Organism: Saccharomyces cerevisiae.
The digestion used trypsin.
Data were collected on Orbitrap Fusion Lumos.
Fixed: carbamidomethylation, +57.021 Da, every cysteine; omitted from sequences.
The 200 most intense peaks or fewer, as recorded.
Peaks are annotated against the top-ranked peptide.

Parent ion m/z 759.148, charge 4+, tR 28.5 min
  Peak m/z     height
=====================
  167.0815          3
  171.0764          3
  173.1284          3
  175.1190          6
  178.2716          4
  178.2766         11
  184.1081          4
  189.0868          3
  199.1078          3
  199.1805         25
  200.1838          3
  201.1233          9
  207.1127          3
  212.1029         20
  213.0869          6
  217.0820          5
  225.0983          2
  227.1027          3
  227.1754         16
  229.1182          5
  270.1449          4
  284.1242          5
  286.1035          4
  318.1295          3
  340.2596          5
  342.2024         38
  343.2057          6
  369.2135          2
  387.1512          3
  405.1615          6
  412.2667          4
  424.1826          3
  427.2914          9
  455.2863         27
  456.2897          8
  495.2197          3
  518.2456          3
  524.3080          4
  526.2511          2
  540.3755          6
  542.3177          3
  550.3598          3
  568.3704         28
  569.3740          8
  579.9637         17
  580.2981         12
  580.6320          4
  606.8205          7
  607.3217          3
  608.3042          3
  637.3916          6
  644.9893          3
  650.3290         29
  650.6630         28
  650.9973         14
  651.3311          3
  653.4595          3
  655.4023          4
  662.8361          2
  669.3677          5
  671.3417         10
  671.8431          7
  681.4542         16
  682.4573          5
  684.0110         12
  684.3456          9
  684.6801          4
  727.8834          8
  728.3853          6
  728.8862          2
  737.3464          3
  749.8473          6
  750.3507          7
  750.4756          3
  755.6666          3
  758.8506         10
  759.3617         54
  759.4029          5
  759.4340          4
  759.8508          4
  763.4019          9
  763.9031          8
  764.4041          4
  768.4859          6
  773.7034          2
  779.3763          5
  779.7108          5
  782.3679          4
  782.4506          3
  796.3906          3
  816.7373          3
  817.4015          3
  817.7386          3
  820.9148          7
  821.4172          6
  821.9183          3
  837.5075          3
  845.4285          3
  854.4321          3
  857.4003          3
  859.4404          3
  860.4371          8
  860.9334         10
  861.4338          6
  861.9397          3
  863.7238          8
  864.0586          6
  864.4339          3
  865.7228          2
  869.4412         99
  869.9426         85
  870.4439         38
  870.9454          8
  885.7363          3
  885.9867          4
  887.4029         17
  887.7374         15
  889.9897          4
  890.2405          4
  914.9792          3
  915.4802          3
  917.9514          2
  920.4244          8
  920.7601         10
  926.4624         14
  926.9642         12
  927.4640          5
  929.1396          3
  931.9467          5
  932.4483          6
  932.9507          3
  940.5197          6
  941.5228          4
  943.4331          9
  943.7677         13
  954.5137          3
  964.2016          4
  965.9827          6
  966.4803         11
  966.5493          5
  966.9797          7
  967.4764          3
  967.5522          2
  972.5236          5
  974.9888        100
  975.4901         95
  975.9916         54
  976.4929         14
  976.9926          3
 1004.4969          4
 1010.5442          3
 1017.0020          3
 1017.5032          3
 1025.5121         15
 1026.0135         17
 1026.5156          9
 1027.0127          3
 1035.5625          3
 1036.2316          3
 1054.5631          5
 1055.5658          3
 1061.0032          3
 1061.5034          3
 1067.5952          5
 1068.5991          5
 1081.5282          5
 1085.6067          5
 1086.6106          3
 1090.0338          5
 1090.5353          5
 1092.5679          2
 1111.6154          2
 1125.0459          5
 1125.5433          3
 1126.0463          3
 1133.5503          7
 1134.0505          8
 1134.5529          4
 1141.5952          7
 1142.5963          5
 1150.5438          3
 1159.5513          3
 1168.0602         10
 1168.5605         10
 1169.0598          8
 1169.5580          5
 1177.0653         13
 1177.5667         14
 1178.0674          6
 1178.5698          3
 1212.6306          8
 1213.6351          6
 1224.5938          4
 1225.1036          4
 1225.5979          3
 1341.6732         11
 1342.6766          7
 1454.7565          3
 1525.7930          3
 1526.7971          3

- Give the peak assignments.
  y3+ +HKK 412.2667, y5+ +QE 669.3677, y6+ +I 782.4506, y8+ +GT 940.5197, y9+ +N 1054.5631, y10+ +S 1141.5952, y11+ +A 1212.6306, y11++ 606.8205, y12+ +E 1341.6732, y12++ 671.3417, y13+ +I 1454.7565, y13++ 727.8834, y14+ +A 1525.7930, y14++ 763.4019, y15++ +D 820.9148, y16++ +P 869.4412, y16+++ 579.9637, y17++ +N 926.4624, y18++ +P 974.9888, y18+++ 650.3290, y19++ +T 1025.5121, y19+++ 684.0110, y20++ +E 1090.0338, y21++ +S 1133.5503, y22++ +S 1177.0653, y24+++ +LL 860.4371, b2+ +IL 227.1754, b3+ +D 342.2024, b4+ +I 455.2863, b5+ +L 568.3704, b6+ +L 681.4542, b7+ +S 768.4859, b10+ +SET 1085.6067, y16-NH3++ 860.9334, y17-NH3++ 917.9514, y18-H2O++ 965.9827, y18-NH3++ 966.4803, y19-NH3++ 1017.0020, y20-NH3++ 1081.5282, y21-NH3++ 1125.0459, y22-H2O++ 1168.0602, y23-H2O++ 1224.5938, b5-H2O+ 550.3598, b7-H2O+ 750.4756, b8-H2O+ 837.5075, b9-H2O+ 966.5493, b10-H2O+ 1067.5952, a2+ 199.1805, a4+ 427.2914, a5+ 540.3755, a6+ 653.4595, int(LS-CO) 173.1284, int(PN-CO) 184.1081, int(SE-CO) 189.0868, int(TP) 199.1078, int(LS) 201.1233, int(PN) 212.1029, int(PD) 213.0869, int(SE) 217.0820, int(LD) 229.1182, int(PDA) 284.1242, int(SET) 318.1295, int(ILL) 340.2596, int(SSET) 405.1615, int(PNPD) 424.1826, int(PNPDA) 495.2197, int(PDAIE) 526.2511, int(PNPDAI) 608.3042, a2+ 13C 200.1838, b3+ 13C 343.2057, b4+ 13C 456.2897, b5+ 13C 569.3740, y16+++ 13C 580.2981, y16+++ 13C2 580.6320, y11++ 13C 607.3217, y18+++ 13C 650.6630, y18+++ 13C2 650.9973, y18+++ 13C3 651.3311, y12++ 13C 671.8431, b6+ 13C 682.4573, y19+++ 13C 684.3456, y19+++ 13C2 684.6801, y13++ 13C 728.3853, y13++ 13C2 728.8862, y14++ 13C 763.9031, y14++ 13C2 764.4041, y15++ 13C 821.4172, y15++ 13C2 821.9183, y16-NH3++ 13C 861.4338, y16-NH3++ 13C2 861.9397, y16++ 13C 869.9426, y16++ 13C2 870.4439, y16++ 13C3 870.9454, y17++ 13C 926.9642, y17++ 13C2 927.4640, y8+ 13C 941.5228, y18-NH3++ 13C 966.9797, y18-NH3++ 13C2 967.4764, b9-H2O+ 13C 967.5522, y18++ 13C 975.4901, y18++ 13C2 975.9916, y18++ 13C3 976.4929, y19-NH3++ 13C 1017.5032, y19++ 13C 1026.0135, y19++ 13C2 1026.5156, y19++ 13C3 1027.0127, y9+ 13C 1055.5658, b10-H2O+ 13C 1068.5991, b10+ 13C 1086.6106, y20++ 13C 1090.5353, y21-NH3++ 13C 1125.5433, y21-NH3++ 13C2 1126.0463, y21++ 13C 1134.0505, y21++ 13C2 1134.5529, y10+ 13C 1142.5963, y22-H2O++ 13C 1168.5605, y22-H2O++ 13C2 1169.0598, y22-H2O++ 13C3 1169.5580, y22++ 13C 1177.5667, y22++ 13C2 1178.0674, y22++ 13C3 1178.5698, y11+ 13C 1213.6351, y23-H2O++ 13C 1225.1036, y23-H2O++ 13C2 1225.5979, y12+ 13C 1342.6766, y14+ 13C 1526.7971

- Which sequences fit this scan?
  1) ILDILLSSETPNPDAIEASNGTIQEHKK: 0.99

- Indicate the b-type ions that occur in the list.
  b2, b3, b4, b5, b6, b7 and b10.

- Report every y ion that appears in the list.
  y3, y5, y6, y8, y9, y10, y11, y12, y13, y14, y15, y16, y17, y18, y19, y20, y21, y22 and y24.